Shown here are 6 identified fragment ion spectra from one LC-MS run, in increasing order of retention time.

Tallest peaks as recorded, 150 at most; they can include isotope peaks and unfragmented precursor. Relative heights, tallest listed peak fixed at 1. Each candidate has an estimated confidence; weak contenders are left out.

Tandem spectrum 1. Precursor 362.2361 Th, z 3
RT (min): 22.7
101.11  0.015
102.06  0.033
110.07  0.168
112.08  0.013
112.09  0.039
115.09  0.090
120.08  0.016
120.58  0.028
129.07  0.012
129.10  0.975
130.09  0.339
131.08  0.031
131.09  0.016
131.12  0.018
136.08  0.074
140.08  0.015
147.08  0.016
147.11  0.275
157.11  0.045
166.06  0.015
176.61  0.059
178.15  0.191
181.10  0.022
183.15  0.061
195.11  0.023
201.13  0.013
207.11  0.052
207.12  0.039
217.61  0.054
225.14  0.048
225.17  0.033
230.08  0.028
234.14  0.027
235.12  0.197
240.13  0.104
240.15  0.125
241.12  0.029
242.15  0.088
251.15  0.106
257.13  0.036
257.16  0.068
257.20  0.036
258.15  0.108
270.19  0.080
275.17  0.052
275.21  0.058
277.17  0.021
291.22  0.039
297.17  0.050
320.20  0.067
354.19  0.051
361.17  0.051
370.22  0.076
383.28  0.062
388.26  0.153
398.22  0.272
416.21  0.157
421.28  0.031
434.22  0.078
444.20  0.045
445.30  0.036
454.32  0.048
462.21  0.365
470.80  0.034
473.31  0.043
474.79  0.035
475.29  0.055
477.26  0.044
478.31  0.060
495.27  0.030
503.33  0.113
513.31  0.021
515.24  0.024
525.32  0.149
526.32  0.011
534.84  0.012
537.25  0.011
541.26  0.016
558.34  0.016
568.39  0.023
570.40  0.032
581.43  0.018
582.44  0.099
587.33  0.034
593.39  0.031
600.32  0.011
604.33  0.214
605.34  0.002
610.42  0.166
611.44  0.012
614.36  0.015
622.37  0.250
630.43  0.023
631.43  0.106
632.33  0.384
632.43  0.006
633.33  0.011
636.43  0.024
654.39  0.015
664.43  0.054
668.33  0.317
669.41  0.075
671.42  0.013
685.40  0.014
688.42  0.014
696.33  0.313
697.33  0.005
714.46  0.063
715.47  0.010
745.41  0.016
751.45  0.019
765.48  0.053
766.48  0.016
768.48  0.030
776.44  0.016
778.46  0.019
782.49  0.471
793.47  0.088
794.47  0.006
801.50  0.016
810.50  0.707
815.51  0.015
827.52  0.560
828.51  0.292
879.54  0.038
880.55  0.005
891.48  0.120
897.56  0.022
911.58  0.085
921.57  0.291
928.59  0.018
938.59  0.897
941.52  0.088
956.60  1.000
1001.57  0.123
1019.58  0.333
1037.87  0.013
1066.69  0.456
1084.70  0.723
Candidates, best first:
#1 RLLARAEKK (confidence 99%)
Theoretical neutral mass: 1083.6877 Da
Explained peaks: 147.11 -> y1, 275.21 -> y2, 475.29 -> y4, 815.51 -> y7, 928.59 -> y8, 270.19 -> b2, 383.28 -> b3, 454.32 -> b4, 610.42 -> b5, 810.50 -> b7, 938.59 -> b8, 129.10 -> y1-H2O, 130.09 -> y1-NH3, 257.20 -> y2-H2O, 614.36 -> y5-NH3, 685.40 -> y6-NH3, 593.39 -> b5-NH3, 664.43 -> b6-NH3, 793.47 -> b7-NH3, 921.57 -> b8-NH3, 1084.70 -> prec, 101.11 -> imm(K), 102.06 -> imm(E), 112.09 -> imm(R-NH3), 131.09 -> y1-NH3 isotope, 794.47 -> b7-NH3 isotope

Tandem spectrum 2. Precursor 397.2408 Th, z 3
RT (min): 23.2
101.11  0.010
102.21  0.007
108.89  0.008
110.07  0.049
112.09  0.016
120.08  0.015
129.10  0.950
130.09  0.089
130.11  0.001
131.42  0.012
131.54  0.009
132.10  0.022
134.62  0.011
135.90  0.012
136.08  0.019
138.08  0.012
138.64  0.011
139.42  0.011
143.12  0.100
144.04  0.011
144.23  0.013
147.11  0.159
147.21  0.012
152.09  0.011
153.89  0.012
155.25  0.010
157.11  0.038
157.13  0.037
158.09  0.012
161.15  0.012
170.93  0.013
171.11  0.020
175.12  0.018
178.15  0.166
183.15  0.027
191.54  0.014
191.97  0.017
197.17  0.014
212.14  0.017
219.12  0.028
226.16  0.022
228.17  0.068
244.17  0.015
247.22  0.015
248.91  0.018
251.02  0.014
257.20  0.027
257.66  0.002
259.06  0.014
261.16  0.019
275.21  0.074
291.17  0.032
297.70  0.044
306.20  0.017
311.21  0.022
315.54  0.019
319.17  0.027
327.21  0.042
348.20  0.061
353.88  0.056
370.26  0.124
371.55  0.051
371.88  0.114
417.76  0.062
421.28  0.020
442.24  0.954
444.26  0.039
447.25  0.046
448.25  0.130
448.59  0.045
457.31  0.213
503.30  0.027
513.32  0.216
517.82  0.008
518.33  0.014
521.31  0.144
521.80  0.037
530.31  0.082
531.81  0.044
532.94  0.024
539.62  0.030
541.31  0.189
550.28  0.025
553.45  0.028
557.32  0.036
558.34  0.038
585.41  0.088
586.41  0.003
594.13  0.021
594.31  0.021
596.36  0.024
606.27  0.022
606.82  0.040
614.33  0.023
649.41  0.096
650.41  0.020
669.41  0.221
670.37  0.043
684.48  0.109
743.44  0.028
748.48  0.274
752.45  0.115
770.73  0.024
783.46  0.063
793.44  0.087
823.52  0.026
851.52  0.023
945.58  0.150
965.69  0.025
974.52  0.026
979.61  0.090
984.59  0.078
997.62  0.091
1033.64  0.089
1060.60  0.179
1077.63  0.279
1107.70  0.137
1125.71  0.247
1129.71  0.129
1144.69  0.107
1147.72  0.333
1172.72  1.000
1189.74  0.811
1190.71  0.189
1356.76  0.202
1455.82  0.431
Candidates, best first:
#1 GLRDVKM[+15.9949]VKK (confidence 99%)
Theoretical neutral mass: 1188.7013 Da
Explained peaks: 147.11 -> y1, 275.21 -> y2, 521.31 -> y4, 261.16 -> y4++, 649.41 -> y5, 748.48 -> y6, 171.11 -> b2, 327.21 -> b3, 442.24 -> b4, 541.31 -> b5, 669.41 -> b6, 129.10 -> y1-H2O, 130.09 -> y1-NH3, 257.20 -> y2-H2O, 457.31 -> y4-CH4SO, 503.30 -> y4-H2O, 585.41 -> y5-CH4SO, 684.48 -> y6-CH4SO, 558.34 -> y9-NH3++, 752.45 -> b7-CH4SO, 851.52 -> b8-CH4SO, 979.61 -> b9-CH4SO, 143.12 -> a2, 513.32 -> a5, 101.11 -> imm(K), 112.09 -> imm(R-NH3), 130.11 -> y1-H2O isotope, 586.41 -> y5-CH4SO isotope, 650.41 -> y5 isotope

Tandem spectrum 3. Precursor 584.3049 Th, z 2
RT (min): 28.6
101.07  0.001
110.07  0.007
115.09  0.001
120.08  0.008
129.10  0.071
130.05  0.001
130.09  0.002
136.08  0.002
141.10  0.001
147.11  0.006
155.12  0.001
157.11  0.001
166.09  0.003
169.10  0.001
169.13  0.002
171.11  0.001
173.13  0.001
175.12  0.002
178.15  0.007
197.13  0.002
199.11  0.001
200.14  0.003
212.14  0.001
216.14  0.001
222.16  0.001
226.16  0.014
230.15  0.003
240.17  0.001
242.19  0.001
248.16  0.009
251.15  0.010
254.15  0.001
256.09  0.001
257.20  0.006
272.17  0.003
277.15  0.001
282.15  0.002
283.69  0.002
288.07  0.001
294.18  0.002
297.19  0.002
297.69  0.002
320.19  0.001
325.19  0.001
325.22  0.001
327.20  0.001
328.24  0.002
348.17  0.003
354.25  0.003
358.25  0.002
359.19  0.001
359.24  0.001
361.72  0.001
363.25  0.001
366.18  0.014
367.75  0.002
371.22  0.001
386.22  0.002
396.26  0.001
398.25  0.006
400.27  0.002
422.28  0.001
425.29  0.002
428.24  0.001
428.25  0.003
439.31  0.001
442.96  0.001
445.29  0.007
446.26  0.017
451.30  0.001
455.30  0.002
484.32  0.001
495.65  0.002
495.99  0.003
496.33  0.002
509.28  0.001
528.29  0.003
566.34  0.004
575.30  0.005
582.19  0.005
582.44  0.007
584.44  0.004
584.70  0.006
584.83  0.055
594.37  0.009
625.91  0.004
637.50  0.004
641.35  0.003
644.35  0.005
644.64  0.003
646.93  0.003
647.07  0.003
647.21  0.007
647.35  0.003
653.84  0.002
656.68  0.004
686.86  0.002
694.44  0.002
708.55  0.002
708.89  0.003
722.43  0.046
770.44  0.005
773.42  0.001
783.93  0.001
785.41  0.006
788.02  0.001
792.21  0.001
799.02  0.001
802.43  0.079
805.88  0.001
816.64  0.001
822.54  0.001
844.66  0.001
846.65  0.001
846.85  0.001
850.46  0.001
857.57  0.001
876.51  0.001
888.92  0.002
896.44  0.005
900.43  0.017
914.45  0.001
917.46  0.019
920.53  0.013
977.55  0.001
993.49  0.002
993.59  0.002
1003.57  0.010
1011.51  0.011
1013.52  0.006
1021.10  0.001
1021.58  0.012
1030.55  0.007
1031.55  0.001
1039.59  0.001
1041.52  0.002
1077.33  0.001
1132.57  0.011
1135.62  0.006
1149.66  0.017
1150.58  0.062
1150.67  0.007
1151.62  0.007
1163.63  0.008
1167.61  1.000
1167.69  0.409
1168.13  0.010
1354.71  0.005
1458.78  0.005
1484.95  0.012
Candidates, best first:
#1 HLDYPRNPR (confidence 90%)
Theoretical neutral mass: 1166.5945 Da
Explained peaks: 175.12 -> y1, 272.17 -> y2, 386.22 -> y3, 320.19 -> y5++, 802.43 -> y6, 917.46 -> y7, 1030.55 -> y8, 251.15 -> b2, 366.18 -> b3, 896.44 -> b7, 993.49 -> b8, 157.11 -> y1-H2O, 785.41 -> y6-NH3, 900.43 -> y7-NH3, 1013.52 -> y8-NH3, 348.17 -> b3-H2O, 575.30 -> prec-H2O++, 1167.61 -> prec, 110.07 -> imm(H), 136.08 -> imm(Y), 1031.55 -> y8 isotope

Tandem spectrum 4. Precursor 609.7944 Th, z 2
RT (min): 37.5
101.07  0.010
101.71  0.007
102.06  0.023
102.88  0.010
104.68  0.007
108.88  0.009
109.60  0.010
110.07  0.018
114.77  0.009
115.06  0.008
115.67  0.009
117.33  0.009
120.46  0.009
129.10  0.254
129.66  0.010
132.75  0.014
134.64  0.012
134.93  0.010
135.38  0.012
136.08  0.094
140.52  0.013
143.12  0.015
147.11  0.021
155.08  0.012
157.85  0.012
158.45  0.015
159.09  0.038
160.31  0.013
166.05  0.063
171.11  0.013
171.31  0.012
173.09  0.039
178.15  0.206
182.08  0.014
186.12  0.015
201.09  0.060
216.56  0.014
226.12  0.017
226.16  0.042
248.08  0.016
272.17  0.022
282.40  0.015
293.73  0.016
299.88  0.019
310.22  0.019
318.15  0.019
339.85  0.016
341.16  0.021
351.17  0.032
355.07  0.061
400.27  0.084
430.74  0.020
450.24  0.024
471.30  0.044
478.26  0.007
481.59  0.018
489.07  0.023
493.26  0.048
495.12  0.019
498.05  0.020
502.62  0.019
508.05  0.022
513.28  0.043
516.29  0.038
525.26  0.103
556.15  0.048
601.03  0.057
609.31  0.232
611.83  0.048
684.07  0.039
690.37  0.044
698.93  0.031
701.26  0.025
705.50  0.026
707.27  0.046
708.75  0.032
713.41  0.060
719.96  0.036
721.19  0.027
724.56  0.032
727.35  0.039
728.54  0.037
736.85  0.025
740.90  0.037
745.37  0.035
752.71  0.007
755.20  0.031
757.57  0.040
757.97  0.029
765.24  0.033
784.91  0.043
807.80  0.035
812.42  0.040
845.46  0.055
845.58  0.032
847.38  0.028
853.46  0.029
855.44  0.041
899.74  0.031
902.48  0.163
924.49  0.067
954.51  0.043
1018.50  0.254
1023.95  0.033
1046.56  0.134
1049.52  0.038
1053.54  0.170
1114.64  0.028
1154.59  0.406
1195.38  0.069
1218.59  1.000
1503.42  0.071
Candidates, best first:
#1 AEYKRYLEM[+15.9949] (confidence 90%)
Theoretical neutral mass: 1217.5751 Da
Explained peaks: 166.05 -> y1, 727.35 -> y5, 855.44 -> y6, 1018.50 -> y7, 201.09 -> b2, 924.49 -> b7, 1053.54 -> b8, 954.51 -> y7-CH4SO, 173.09 -> a2, 1218.59 -> prec, 102.06 -> imm(E), 136.08 -> imm(Y)

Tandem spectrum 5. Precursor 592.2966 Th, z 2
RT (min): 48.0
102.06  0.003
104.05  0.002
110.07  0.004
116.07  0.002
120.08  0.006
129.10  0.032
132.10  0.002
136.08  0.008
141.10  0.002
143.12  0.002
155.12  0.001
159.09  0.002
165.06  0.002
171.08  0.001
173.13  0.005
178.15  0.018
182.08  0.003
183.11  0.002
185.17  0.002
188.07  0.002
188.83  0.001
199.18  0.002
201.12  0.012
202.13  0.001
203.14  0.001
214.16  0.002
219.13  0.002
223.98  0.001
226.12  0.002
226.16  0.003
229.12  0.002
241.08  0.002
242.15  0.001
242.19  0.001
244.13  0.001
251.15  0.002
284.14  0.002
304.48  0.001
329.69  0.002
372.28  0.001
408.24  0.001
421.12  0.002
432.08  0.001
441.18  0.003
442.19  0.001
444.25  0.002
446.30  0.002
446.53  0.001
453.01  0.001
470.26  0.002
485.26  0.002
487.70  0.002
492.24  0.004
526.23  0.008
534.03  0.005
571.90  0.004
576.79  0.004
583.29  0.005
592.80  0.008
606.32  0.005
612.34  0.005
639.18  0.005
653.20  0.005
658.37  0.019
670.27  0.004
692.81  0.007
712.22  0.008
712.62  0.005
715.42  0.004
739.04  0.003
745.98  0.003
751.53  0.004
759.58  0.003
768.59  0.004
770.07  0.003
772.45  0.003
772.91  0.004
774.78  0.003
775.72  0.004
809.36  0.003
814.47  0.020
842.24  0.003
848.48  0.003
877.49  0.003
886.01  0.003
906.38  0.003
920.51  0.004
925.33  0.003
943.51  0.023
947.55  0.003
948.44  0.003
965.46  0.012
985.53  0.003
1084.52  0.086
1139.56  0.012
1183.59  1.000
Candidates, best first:
#1 [-17.0265]-QEERPWRTV (confidence 90%)
Theoretical neutral mass: 1182.5782 Da
Explained peaks: 219.13 -> y2, 658.37 -> y5, 329.69 -> y5++, 814.47 -> y6, 943.51 -> y7, 241.08 -> b2, 526.23 -> b4, 809.36 -> b6, 965.46 -> b7, 201.12 -> y2-H2O, 948.44 -> b7-NH3, 583.29 -> prec-H2O++, 1183.59 -> prec, 102.06 -> imm(E), 159.09 -> imm(W), 202.13 -> y2-H2O isotope

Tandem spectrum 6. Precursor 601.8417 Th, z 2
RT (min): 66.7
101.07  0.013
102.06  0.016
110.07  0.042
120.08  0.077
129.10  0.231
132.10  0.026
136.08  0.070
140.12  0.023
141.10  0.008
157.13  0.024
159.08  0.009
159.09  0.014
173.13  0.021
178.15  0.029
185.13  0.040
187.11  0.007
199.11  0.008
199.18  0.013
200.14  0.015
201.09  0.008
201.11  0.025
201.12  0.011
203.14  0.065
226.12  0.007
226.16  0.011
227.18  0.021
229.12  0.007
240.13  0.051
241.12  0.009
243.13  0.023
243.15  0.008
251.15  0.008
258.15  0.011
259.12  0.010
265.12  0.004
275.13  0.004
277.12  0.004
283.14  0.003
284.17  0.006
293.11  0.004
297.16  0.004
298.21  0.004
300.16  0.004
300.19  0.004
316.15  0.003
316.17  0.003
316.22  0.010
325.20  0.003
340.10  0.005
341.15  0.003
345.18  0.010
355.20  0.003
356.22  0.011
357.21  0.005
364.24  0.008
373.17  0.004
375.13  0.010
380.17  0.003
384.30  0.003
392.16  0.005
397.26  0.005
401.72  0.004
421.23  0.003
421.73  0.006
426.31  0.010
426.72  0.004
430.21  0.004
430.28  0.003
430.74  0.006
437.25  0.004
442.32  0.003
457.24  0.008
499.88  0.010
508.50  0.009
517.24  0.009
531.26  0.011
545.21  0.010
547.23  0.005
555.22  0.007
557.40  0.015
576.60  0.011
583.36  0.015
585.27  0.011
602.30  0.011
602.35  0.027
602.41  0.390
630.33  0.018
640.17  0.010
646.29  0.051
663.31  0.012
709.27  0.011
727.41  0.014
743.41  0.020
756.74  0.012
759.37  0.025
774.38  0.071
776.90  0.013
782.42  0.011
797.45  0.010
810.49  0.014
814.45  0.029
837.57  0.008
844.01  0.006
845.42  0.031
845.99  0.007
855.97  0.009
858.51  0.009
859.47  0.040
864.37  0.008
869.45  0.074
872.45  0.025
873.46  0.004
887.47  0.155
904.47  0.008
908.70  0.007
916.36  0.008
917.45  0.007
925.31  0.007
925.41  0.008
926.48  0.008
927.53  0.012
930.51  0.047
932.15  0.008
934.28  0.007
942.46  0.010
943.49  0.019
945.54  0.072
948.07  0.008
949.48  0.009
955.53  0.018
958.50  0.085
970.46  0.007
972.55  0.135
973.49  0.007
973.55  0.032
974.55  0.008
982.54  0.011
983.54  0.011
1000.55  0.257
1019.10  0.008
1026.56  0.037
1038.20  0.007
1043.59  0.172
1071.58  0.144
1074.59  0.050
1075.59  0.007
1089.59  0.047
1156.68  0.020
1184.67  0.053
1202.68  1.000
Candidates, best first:
#1 KESWDKILAL (confidence 99%)
Theoretical neutral mass: 1201.6707 Da
Explained peaks: 132.10 -> y1, 203.14 -> y2, 316.22 -> y3, 557.40 -> y5, 858.51 -> y7, 945.54 -> y8, 1074.59 -> y9, 258.15 -> b2, 345.18 -> b3, 531.26 -> b4, 646.29 -> b5, 774.38 -> b6, 887.47 -> b7, 1000.55 -> b8, 1071.58 -> b9, 185.13 -> y2-H2O, 298.21 -> y3-H2O, 927.53 -> y8-H2O, 240.13 -> b2-H2O, 241.12 -> b2-NH3, 869.45 -> b7-H2O, 982.54 -> b8-H2O, 859.47 -> a7, 972.55 -> a8, 1043.59 -> a9, 1202.68 -> prec, 357.21 -> int(DKI), 426.31 -> int(KILA), 430.21 -> int(WDK), 517.24 -> int(SWDK), 102.06 -> imm(E), 159.09 -> imm(W), 973.55 -> a8 isotope, 974.55 -> a8 2nd isotope, 1075.59 -> y9 isotope

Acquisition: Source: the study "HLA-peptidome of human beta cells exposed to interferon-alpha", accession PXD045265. Sample species: Homo sapiens. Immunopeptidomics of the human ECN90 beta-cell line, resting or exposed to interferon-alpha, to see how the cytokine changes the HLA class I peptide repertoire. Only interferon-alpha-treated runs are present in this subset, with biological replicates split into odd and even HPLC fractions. Sample conditions: strain: ECN90 beta-cell line; material: pancreatic beta cells; treatment: interferon-alpha; fraction: even HPLC fractions pool. There was no protease digestion in this experiment. Analysis was carried out on Q Exactive HF.